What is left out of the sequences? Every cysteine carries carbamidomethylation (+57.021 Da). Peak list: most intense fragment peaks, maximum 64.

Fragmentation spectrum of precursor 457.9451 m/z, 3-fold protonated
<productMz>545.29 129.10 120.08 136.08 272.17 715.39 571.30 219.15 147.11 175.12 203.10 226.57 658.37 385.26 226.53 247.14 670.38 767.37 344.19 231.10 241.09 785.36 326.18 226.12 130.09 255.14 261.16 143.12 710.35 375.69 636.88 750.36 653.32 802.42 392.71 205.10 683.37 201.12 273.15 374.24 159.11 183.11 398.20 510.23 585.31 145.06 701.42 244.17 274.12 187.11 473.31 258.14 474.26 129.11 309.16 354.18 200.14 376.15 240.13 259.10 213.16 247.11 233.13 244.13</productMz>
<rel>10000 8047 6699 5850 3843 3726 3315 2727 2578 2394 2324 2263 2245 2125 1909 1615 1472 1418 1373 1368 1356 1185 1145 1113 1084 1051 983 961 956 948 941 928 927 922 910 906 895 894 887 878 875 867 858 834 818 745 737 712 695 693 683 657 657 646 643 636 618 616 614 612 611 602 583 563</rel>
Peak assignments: 129.10 [y1-H2O] | 130.09 [y1-NH3] | 147.11 [y1] | 159.11 [a2] | 187.11 [b2] | 244.13 [y2-NH3] | 261.16 [y2] | 374.24 [y3] | 473.31 [y4] | 636.88 [y11²⁺] | 701.42 [y6]
Candidates:
* VSKDLKDIVLNK	0.90
Modifications: none
Formula: C61H110N16O19
Explained intensity: 17%
Cleavages seen: 7 of 11
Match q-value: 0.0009
Protein: Fibronectin type-III domain-containing protein (Ferpe_1845, H9UEF3)
Location: 958-969
Measured neutral mass: 1370.813 Da
Residues the ladder does not order: K3-K6, D7-I8

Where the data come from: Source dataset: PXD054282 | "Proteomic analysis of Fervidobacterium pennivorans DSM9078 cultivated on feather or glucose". This one is from Fervidobacterium pennivorans DSM 9078. The sample: strain: DSM 9078; genome: CP003260. Enzyme: trypsin. Tandem mass spectra were obtained on Orbitrap Exploris 480.